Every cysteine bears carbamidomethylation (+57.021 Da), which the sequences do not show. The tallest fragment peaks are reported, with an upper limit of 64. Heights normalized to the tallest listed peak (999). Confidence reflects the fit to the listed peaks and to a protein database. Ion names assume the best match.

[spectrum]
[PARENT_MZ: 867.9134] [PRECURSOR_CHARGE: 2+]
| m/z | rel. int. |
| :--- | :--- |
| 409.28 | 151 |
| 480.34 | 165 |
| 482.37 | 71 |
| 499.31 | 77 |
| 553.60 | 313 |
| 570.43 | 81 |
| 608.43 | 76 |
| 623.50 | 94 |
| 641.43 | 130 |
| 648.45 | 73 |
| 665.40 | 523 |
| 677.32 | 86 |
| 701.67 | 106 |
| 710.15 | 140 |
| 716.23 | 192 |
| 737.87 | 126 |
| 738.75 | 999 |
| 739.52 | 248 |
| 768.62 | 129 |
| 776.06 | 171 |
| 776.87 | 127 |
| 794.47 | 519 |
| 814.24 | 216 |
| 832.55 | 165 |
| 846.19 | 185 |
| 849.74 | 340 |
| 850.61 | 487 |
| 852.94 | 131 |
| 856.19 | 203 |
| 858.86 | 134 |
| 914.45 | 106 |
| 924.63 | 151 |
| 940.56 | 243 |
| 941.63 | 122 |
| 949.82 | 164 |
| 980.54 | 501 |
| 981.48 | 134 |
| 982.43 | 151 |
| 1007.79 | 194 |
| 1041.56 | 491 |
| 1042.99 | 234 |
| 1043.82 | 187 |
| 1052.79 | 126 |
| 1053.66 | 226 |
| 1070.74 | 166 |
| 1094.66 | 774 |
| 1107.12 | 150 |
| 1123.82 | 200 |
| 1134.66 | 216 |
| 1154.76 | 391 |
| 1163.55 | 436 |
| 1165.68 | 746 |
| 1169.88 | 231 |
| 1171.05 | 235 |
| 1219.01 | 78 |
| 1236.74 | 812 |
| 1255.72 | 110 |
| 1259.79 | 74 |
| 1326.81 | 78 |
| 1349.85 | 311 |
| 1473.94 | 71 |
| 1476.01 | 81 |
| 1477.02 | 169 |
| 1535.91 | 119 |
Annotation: 409.28 [y3 +FSR] | 480.34 [y4 +A] | 608.43 [y5 +Q] | 665.40 [y6 +G] | 794.47 [y7 +E] | 980.54 [y8 +W] | 1094.66 [y9 +N] | 1165.68 [y10 +A] | 1236.74 [y11 +A] | 1349.85 [y12 +I] | 1535.91 [y14 +GE] | 768.62 [y14^2] | 832.55 [y15^2 +Q] | 499.31 [b5] | 570.43 [b6 +A] | 641.43 [b7 +A] | 1070.74 [b10 +NWE] | 1255.72 [b12 +GQ] | 1326.81 [b13 +A] | 1473.94 [b14 +F] | 648.45 [y6-NH3] | 482.37 [b5-NH3] | 623.50 [b7-H2O] | 924.63 [b9-NH3] | 1053.66 [b10-NH3] | 858.86 [p-H2O^2] | 981.48 [y8 M+1]
Best match: AQGEIAANWEGQAFSR
Est. probability: 0.99
Runners-up: none
Mods: none
Precursor error: +0.1 ppm
Backbone bonds with an ion: 13 of 15
Organism: Staphylococcus aureus
Measured neutral mass: 1733.812 Da

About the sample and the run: Sample source (organism): Staphylococcus aureus subsp. aureus str. Newman. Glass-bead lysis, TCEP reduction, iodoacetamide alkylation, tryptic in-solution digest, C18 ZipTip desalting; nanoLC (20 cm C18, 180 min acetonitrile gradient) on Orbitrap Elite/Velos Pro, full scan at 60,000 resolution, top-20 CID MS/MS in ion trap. Sample conditions: strain: Newman; material: cells; medium: chemically defined medium without methionine; treatment: methionine addition after methionine deprivation; dose: 10 mM methionine. The digest was prepared with trypsin. Expect fragment mass errors of up to 0.5 m/z.